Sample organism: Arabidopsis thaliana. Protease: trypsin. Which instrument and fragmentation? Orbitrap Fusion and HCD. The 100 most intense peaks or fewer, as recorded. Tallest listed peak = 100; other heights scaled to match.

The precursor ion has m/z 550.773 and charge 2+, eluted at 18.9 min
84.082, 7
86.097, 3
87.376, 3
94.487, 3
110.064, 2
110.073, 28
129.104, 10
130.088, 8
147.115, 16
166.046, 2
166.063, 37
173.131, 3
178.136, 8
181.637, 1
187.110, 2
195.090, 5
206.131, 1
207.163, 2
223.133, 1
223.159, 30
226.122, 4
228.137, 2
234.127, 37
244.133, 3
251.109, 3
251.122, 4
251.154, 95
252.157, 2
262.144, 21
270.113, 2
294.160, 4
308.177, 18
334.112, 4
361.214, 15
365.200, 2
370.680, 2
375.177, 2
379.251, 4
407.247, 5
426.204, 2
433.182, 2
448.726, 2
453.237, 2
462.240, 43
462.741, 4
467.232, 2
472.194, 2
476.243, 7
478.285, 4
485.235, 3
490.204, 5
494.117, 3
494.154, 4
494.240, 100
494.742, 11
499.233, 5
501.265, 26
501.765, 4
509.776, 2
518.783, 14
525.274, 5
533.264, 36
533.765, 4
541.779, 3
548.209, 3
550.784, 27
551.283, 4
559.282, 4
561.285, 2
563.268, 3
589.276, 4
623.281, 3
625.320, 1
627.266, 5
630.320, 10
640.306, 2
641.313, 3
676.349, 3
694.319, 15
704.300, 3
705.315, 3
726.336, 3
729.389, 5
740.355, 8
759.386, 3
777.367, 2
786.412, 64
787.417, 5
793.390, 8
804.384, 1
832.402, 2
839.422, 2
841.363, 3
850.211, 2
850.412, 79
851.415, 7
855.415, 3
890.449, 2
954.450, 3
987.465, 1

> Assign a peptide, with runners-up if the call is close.
LHGVAM[Oxidation]DVDK
Confidence in the match: 0.99

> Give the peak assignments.
147.115 = y(1); 262.144 = y(2); 361.214 = y(3); 476.243 = y(4); 623.281 = y(5); 694.319 = y(6); 793.390 = y(7); 850.412 = y(8); 987.465 = y(9); 494.240 = y(9)^2; 251.154 = b(2); 308.177 = b(3); 407.247 = b(4); 478.285 = b(5); 625.320 = b(6); 740.355 = b(7); 370.680 = b(7)^2; 839.422 = b(8); 954.450 = b(9); 129.104 = y(1)-18; 130.088 = y(1)-17; 244.133 = y(2)-18; 559.282 = y(5)-64; 630.320 = y(6)-64; 729.389 = y(7)-64; 786.412 = y(8)-64; 832.402 = y(8)-18; 462.240 = y(9)-64^2; 485.235 = y(9)-18^2; 676.349 = b(7)-64; 890.449 = b(9)-64; 223.159 = a(2); 379.251 = a(4); 518.783 = p-64^2; 541.779 = p-18^2; 550.784 = p^2; 195.090 = internal HG; 228.137 = internal GVA; 294.160 = internal HGV; 334.112 = internal AM[Oxidation]D; 365.200 = internal HGVA; 375.177 = internal GVAM[Oxidation]; 433.182 = internal VAM[Oxidation]D; 84.082 = K-17 immonium; 86.097 = L/I immonium; 110.073 = H immonium; 252.157 = b(2) 13C; 462.741 = y(9)-64^2 13C; 494.742 = y(9)^2 13C; 551.283 = p^2 13C; 787.417 = y(8)-64 13C; 851.415 = y(8) 13C

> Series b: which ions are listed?
b2, b3, b4, b5, b6, b7, b8 and b9.

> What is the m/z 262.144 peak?
You are looking at y(2) at m/z 262.144, which corresponds to the last 2 residues (DK), charge 1+.